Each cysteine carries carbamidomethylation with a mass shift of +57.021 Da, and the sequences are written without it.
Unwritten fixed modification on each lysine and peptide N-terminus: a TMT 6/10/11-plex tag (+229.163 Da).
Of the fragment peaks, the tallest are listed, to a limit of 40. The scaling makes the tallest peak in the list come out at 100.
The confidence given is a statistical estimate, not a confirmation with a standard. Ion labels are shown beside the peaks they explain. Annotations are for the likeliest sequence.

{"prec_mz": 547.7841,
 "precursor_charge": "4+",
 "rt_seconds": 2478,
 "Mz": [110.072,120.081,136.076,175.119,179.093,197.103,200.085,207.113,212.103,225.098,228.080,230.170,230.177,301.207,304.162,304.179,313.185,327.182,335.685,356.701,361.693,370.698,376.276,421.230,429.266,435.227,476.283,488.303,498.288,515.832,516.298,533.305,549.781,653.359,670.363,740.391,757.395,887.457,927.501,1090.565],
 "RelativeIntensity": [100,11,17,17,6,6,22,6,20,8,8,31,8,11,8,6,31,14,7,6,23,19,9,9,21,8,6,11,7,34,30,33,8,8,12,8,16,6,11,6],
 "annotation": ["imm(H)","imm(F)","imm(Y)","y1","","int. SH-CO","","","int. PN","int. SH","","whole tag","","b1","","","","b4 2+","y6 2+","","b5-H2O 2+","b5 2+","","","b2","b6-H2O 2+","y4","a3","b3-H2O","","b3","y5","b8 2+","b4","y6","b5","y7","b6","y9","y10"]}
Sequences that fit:
#1 AQSHSFPNYGLSHGLTSR (99%)
Molecular formula: C93[13C]4H147N28[15N]O29 | Intensity explained: 75% | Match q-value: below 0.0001 | Residues the ladder does not order: P7-N8, G10-L11, L15-S17

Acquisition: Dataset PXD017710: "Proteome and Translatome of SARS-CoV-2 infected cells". Material from Homo sapiens was analysed. Recorded for this sample: run type: fraction series; material: cells; fraction: 7. Enzyme used for proteolysis: trypsin. The fragmentation method was HCD, and the measurements were made on Q Exactive HF.